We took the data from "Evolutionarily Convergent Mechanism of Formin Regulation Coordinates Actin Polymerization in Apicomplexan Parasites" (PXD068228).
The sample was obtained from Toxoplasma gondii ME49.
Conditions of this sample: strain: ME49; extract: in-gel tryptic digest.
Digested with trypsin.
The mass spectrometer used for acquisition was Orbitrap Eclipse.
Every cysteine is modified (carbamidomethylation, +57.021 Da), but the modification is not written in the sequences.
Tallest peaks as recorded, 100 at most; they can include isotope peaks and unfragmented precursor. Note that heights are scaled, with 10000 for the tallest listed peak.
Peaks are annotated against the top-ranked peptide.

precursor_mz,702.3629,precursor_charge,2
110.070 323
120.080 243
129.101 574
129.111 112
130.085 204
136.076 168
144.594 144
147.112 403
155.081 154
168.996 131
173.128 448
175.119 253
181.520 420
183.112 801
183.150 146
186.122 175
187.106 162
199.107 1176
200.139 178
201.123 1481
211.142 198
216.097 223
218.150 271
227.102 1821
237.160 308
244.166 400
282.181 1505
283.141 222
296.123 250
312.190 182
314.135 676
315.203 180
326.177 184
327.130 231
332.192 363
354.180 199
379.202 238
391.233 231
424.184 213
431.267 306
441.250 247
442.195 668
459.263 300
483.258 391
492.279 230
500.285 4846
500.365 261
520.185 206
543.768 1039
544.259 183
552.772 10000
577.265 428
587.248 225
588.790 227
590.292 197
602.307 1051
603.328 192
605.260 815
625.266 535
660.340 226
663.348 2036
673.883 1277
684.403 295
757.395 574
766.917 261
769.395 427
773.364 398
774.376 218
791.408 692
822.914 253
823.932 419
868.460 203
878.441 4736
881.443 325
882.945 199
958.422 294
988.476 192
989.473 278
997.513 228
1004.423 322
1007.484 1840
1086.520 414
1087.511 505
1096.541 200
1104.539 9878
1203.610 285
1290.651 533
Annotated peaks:
ion	m/z
y10++	552.772
y10	1104.539
y5	500.285
y8	878.441
y6	663.348
y9	1007.484
int PE	227.102
b3-H2O	282.181
b2	201.123
int PE-CO	199.107
y11++	602.307
y10-H2O++	543.768
int PESQY	605.260
b2-H2O	183.112
y7	791.408
int PES	314.135
int PESQ	442.195
y1-H2O	129.101
y12	1290.651
y10-NH3	1087.511
a2	173.128
y10-H2O	1086.520
y1	147.112
y5-NH3	483.258
y3	332.192
y11	1203.610
y9-H2O	989.473
y2	218.150
int PES-H2O	296.123
int SQ	216.097
int PAN	283.141
y1-NH3	130.085
int PANA	354.180
y10-NH3++	544.259
y2-H2O	200.139
Y immonium	136.076
Call: ISVPESQYPANAK
P(correct): 99%
Calculated mass: 1402.7092 Da; Mass error: +1.4 ppm; Bond coverage: 11 of 12; Organism: Toxoplasma gondii; Order not fixed by the main ion series: P9-A10